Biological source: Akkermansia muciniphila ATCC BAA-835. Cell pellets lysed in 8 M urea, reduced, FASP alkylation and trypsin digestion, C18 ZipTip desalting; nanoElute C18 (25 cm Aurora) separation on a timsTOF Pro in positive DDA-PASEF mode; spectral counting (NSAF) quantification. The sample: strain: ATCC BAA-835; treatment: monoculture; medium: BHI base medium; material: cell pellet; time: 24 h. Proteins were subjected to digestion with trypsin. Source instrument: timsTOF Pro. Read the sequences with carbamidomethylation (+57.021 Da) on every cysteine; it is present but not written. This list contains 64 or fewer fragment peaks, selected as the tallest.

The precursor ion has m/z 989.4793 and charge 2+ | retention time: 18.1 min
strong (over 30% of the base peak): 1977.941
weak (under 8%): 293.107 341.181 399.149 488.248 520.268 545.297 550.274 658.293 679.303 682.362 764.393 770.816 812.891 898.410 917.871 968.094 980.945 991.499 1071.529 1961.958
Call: LAAEYMLDNQFHEQLR
Match probability: 90%
Alternatives: none found
Modified residues: none
Chemical formula: C87H132N24O27S
Precursor error: +1.3 ppm
Backbone bonds with an ion: 4 of 15
Protein match: protein-tyrosine-phosphatase (Amuc_2079, B2UPB7)
Position in protein: 93-108
Observed mass: 1976.944 Da
Explained peaks:
* 545.297 = y4+
* 679.303 = b6+
* 682.362 = y5+
* 980.945 = p-NH3++
* 1071.529 = y8+
* 1977.941 = p+